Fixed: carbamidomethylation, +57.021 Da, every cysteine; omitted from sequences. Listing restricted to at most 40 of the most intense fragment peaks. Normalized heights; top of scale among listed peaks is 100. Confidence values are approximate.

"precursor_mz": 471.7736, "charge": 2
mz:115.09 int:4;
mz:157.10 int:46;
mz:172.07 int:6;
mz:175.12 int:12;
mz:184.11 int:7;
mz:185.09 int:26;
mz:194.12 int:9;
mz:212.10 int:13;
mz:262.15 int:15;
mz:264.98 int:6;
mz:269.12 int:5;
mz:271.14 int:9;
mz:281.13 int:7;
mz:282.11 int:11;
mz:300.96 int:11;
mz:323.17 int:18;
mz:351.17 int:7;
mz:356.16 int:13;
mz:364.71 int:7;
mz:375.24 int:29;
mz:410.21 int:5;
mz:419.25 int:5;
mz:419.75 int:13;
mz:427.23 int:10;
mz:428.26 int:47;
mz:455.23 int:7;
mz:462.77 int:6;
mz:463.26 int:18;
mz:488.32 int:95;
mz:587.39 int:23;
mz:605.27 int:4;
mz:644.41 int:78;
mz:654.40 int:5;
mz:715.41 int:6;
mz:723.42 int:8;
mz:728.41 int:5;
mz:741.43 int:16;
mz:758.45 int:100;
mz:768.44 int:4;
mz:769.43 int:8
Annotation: 175.12 y1 +R | 262.15 y2 +S | 375.24 y3 +L | 488.32 y4 +L | 587.39 y5 +V | 644.41 y6 +G | 758.45 y7 +N | 428.26 y8++ +P | 185.09 b2 +SP | 356.16 b4 +NG | 455.23 b5 +V | 768.44 b8 +LLS | 741.43 y7-NH3 | 419.25 y8-H2O++ | 419.75 y8-NH3++ | 281.13 b3-H2O | 282.11 b3-NH3 | 157.10 a2 | 271.14 a3 | 427.23 a5 | 462.77 prec-H2O++ | 463.26 prec-NH3++ | 172.07 int NG | 184.11 int PN-CO | 212.10 int PN | 269.12 int PNG
Best candidate: SPNGVLLSR
Chance of being right: 0.99
Calculated mass: 941.5294 Da
Precursor error: +3.4 ppm
Intensity explained: 86%
Species: Homo sapiens
Measured neutral mass: 941.533 Da
Residues whose order the peaks leave open: none

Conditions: The origin of the sample is Homo sapiens. Fragmentation = HCD.